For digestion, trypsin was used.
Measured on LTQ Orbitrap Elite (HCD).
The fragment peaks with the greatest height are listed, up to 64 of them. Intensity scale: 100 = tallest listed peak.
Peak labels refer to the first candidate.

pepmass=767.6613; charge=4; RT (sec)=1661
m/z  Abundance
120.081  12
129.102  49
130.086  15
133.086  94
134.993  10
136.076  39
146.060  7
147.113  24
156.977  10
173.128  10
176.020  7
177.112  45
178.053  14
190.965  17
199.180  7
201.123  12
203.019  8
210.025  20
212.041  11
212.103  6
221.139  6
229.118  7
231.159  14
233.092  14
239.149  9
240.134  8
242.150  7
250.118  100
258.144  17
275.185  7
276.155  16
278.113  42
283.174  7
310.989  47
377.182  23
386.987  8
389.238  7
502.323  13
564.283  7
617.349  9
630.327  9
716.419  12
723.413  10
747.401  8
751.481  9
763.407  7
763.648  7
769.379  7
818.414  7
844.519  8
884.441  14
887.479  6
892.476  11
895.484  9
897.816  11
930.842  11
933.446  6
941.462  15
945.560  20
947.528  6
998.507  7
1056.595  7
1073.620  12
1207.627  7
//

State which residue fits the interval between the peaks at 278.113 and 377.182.
Gap: 99.069 | Match: valine (V) | Residue mass: 99.068

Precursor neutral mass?
In daltons, 3066.616, from (m/z − 1.00728) × 4.

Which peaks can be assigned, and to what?
y1	147.113
y2	276.155
y3	389.238
y4	502.323
y5	617.349
y6	716.419
y7	844.519
y8	945.560
y9	1073.620
y23 3+	897.816
y24 3+	930.842
b2	278.113
b3	377.182
b15 2+	884.441
b16 2+	941.462
y1-H2O	129.102
y1-NH3	130.086
y2-H2O	258.144
y9-NH3	1056.595
b13-NH3 2+	769.379
b14-H2O 2+	818.414
a2	250.118
p-NH3 4+	763.407
int. TV-CO	173.128
int. TV	201.123
int. VE	229.118
int. LQ	242.150
Y immonium	136.076

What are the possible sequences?
NYVEELNRHLNATVNNLQTKVDLLEK, very high

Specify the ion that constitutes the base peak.
The signal at m/z 250.118 corresponds to a2, namely the first 2 residues (NY), charge 1+, minus CO.

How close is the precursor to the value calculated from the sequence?
The error is +2.0 ppm, given a calculated m/z of 767.6597.